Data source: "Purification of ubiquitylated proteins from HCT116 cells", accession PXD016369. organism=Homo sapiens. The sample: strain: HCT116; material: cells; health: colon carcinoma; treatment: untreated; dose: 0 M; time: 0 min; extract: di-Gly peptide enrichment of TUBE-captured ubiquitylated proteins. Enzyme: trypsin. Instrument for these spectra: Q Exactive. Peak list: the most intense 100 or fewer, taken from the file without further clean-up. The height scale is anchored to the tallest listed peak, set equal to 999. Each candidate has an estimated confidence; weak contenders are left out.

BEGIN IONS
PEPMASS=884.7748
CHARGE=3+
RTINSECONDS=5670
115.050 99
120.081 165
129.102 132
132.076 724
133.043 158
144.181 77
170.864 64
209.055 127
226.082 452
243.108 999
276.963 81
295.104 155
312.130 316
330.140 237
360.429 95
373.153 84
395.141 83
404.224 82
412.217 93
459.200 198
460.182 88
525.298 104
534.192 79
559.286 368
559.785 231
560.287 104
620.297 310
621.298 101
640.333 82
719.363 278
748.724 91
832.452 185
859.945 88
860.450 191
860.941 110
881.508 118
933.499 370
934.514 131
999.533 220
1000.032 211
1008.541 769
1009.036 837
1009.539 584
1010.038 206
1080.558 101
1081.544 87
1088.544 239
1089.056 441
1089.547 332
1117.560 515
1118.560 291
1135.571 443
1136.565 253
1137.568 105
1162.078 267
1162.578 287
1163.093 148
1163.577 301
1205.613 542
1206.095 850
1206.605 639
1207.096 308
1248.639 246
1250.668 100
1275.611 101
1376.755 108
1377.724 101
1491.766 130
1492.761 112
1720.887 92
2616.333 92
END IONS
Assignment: NQSFC[+57.0215]PTVNLDKLW[+15.9949]TLVSEQTR, probable, 90%
Explained intensity: 67% | Backbone bonds with an ion: 14 of 21 | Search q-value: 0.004 | Protein match: Large ribosomal subunit protein uL15 (RPL27A, P46776) | Location: 66-87 | Protein's organism: Homo sapiens
Assignments: 243.108 [b(2)], 1009.036 [y(17)++ iso1], 1008.541 [y(17)++], 1009.539 [y(17)++ iso2], 1205.613 [y(20)++], 1117.560 [y(9)-H2O], 226.082 [b(2)-NH3], 1135.571 [y(9)], 1089.056 [y(18)++ iso1], 933.499 [y(8)], 559.286 [y(9)-H2O++], 312.130 [b(3)-H2O], 620.297 [y(5)], 1118.560 [y(9)-H2O iso1], 1162.578 [y(19)++ iso1], 719.363 [y(6)], 1162.078 [y(19)++], 1136.565 [y(9) iso1], 1248.639 [y(10)], 1088.544 [y(18)++], 330.140 [b(3)], 559.785 [y(9)-H2O++ iso1], 999.533 [y(17)-H2O++], 1000.032 [y(17)-H2O++ iso1], 1010.038 [y(17)++ iso3], 459.200 [b(4)-H2O], 832.452 [y(7)], 120.081 [F immonium], 133.043 [C(cam) immonium], 1491.766 [y(12)], 1492.761 [y(12) iso1], 1376.755 [y(11)], 1137.568 [y(9) iso2], 525.298 [int(PTVNL)], 560.287 [y(9)-H2O++ iso2], 621.298 [y(5) iso1], 412.217 [int(PTVN)], 460.182 [b(4)-NH3], 859.945 [y(14)++], 404.224 [y(3)]